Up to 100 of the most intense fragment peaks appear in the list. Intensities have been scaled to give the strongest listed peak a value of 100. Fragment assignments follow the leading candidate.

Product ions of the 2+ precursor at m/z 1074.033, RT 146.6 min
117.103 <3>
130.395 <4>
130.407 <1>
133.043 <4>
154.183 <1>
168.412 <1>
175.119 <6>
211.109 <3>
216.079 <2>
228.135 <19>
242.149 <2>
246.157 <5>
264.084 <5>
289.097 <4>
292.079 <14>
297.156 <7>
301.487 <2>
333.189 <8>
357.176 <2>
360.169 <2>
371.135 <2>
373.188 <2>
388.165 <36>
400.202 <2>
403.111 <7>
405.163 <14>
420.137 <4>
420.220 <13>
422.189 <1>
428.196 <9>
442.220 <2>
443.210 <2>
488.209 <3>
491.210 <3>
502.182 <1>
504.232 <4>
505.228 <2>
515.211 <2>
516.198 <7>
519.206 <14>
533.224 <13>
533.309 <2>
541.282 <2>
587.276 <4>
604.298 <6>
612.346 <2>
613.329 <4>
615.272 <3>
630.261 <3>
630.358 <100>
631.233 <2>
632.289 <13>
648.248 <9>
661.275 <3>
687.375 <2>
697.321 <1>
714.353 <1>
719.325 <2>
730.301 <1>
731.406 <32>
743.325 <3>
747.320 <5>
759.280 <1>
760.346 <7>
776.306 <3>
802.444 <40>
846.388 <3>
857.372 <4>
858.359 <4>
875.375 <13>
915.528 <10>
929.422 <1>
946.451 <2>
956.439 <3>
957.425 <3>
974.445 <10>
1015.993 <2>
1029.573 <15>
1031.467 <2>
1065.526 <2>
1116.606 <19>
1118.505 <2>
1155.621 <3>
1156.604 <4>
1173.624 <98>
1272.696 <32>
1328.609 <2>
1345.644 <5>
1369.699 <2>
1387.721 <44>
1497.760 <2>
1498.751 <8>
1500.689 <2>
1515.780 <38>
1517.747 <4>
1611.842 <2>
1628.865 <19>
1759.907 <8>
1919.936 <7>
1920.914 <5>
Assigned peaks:
imm(C(cam)) 133.043
y1 175.119
b2-NH3 211.109
b2 228.135
int LQ 242.149
y2 246.157
int C(+57.02)M-CO 264.084
int QC(+57.02) 289.097
int C(+57.02)M 292.079
y3 333.189
int LQD 357.176
a3 360.169
b3-NH3 371.135
int MLQ 373.188
b3 388.165
int C(+57.02)ML 405.163
int QC(+57.02)M 420.137
y4 420.220
a4 491.210
b4-NH3 502.182
b4 519.206
int QC(+57.02)ML 533.224
y5 533.309
a5 604.298
y6-H2O 612.346
y6-NH3 613.329
y6 630.358
b5 632.289
y7 731.406
b6-NH3 743.325
b6 760.346
y8 802.444
b7-H2O 857.372
b7 875.375
y9 915.528
a8 946.451
b8-H2O 956.439
b8-NH3 957.425
b8 974.445
y19-NH3++ 1015.993
y10 1029.573
b9 1031.467
prec-NH3++ 1065.526
y11 1116.606
b10 1118.505
y12-H2O 1155.621
y12-NH3 1156.604
y12 1173.624
y13 1272.696
b12-NH3 1328.609
y14-H2O 1369.699
y14 1387.721
y15-H2O 1497.760
y15-NH3 1498.751
b14-NH3 1500.689
y15 1515.780
y16-NH3 1611.842
y16 1628.865
y17 1759.907
y18 1919.936
Suggested sequence: VQC(+57.02)MLQDVGSNIATPLSSAR [0.99]
Modified residues: carbamidomethylation on C3
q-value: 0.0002
From protein: Metabolism of cobalamin associated B (MMAB, A0A8V0ZLS8)
Residues: 104-123
Residues whose order the peaks leave open: V1-Q2

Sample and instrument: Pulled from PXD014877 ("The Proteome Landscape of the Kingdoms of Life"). Conditions of this sample: organism: Gallus gallus; fraction: high-pH fraction 7. The proteins were cleaved with trypsin. Recorded with HCD fragmentation (instrument: Q Exactive).